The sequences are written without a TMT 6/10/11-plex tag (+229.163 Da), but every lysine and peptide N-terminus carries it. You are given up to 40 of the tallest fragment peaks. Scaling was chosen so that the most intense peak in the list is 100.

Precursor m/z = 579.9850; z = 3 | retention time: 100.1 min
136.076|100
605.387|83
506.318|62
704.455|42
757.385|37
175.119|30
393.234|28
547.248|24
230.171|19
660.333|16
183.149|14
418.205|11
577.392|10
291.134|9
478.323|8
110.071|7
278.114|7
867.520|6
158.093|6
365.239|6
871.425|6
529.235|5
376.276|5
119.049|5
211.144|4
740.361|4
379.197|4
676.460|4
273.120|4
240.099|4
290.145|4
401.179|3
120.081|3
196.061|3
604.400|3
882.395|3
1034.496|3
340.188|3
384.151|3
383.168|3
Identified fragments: 136.076 Imm-Y | 158.093 y1-NH3 | 175.119 y1 | 183.149 int(PL-CO) | 211.144 int(PL) | 230.171 intact tag | 273.120 y2-NH3 | 278.114 int(YN) | 290.145 y2 | 340.188 int(PLE) | 365.239 a1 | 379.197 y6++ | 393.234 b1 | 401.179 y3-NH3 | 418.205 y3 | 478.323 a2 | 506.318 b2 | 529.235 y4-H2O | 547.248 y4 | 577.392 a3 | 605.387 b3 | 660.333 y5 | 676.460 a4 | 704.455 b4 | 740.361 y6-NH3 | 757.385 y6 | 867.520 b5 | 871.425 y7 | 1034.496 y8
Call: YLVVYNPLEQDR (0.99)
Cleavages seen: 11 of 11; Source protein: Alpha-mannosidase 2 (MAN2A1, Q16706); Protein positions: 649-660; Measured neutral mass: 1736.933 Da; Stretches of unproven order: none

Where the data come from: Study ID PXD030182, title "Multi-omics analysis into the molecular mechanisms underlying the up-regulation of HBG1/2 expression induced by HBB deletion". The sample originates from Homo sapiens. The study asks how homozygous knockout of HBB in the human erythroid progenitor cell line HUDEP2 leads to up-regulation of HBG1/2 (fetal globin). Wild-type and HBB-knockout cells (three biological replicates each) were compared by ATAC-seq, RNA-seq, TMT-labelled proteomics and TiO2-enriched phosphoproteomics. The sample: strain: HUDEP2; material: cells; mixed conditions: wild type and HBB knockout. Proteins were proteolysed with trypsin. Instrument: LTQ Orbitrap; fragmentation: HCD.